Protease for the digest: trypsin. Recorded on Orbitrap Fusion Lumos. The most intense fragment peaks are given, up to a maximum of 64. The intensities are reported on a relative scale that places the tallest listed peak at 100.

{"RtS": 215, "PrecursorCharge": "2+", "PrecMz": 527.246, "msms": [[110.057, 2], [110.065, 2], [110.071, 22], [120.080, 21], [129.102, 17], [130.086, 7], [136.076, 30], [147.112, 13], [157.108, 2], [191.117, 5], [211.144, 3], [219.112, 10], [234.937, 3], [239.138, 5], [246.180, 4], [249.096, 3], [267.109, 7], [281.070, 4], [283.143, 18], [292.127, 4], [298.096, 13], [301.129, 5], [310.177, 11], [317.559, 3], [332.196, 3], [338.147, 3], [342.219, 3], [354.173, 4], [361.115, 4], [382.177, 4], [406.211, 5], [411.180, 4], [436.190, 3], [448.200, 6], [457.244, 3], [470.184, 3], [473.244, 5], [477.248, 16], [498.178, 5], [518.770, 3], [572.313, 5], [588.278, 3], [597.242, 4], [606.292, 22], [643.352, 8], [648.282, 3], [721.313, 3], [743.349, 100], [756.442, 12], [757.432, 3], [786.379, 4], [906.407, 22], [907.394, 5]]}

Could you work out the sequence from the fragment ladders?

Precursor (2+) at m/z 527.246: neutral mass 1052.477 Da.

From the C-terminus, the y series, with water plus one proton (19.018) as its origin:
y1 147.112: +128.094 = K
y2 246.180: +99.068 = V
y3 406.211: +160.031 = C(+57.02)
y4 477.248: +71.037 = A
y5 606.292: +129.044 = E
y6 743.349: +137.057 = H
y7 906.407: +163.058 = Y
Subtracting the last y ion from MH+: 147.08 = F

Reading the b ions from the N-terminus, with a proton (1.007) as the start:
b(n) 448.200: +447.193 = a gap, not read here
b(n) 648.282: +200.082 = a gap that may be A + E (this step gives no order)
From the last b ion to the whole peptide (MH+, less water): 387.19 = a gap, not read here

FYHEAC[Carbamidomethyl]VK matches; calculated mass 1052.475 Da.

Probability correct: 99%
Fragment matches: immonium H (110.071); immonium F (120.080); y_1-H2O (129.102); y_1-NH3 (130.086); immonium Y (136.076); y_1 (147.112); y_2 (246.180); int(HE-H2O) (249.096); int(HE) (267.109); a_2 (283.143); int(YH) (301.129); int(HEA) (338.147); int(EAC[Carbamidomethyl]) (361.115); y_3 (406.211); b_3 (448.200); y_4 (477.248); int(HEAC[Carbamidomethyl]) (498.178); y_5-H2O (588.278); y_5 (606.292); b_5 (648.282); y_6 (743.349); y_7 (906.407)